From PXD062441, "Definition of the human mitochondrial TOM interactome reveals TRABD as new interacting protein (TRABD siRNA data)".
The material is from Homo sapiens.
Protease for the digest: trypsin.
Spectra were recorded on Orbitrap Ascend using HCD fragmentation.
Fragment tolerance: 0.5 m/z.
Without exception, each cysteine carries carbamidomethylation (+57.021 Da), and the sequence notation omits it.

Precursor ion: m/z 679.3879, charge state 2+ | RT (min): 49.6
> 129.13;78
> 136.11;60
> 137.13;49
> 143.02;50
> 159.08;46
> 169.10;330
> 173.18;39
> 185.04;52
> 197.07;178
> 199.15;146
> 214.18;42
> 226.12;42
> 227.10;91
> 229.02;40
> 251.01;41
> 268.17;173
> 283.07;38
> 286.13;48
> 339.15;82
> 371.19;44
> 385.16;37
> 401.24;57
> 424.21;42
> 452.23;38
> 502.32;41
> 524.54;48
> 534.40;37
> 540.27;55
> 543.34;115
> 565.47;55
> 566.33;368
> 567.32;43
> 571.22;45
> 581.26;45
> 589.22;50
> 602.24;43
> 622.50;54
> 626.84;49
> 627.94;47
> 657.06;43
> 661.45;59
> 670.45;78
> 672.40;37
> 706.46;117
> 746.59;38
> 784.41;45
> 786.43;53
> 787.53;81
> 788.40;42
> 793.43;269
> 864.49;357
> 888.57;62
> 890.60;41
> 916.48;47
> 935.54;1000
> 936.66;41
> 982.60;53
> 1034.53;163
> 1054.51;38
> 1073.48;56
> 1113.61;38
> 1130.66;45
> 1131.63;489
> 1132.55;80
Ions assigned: 136.11 immonium Y; 185.04 y1; 199.15 a2; 227.10 b2; 268.17 y2-H2O; 286.13 y2; 385.16 y3; 543.34 y5; 565.47 b6; 566.33 y11(2+); 670.45 precursor-H2O(2+); 706.46 y6; 787.53 a8; 793.43 y7; 864.49 y8; 935.54 y9; 936.66 y9 iso1; 1034.53 y10; 1113.61 y11-H2O; 1131.63 y11; 1132.55 y11 iso1
Possible peptides:
#1 ILPVAASYSAVTR(+10.01) 99%
Modified residues: a heavy SILAC label on R13; Calculated mass: 1356.7641 Da; Precursor error: -2.1 ppm; Matched intensity: 61%; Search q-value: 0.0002; From protein: Gamma-tubulin complex component 2 (TUBGCP2, Q9BSJ2); Organism: Homo sapiens; Precursor neutral mass: 1356.761 Da; Residues the ladder does not order: S9-A10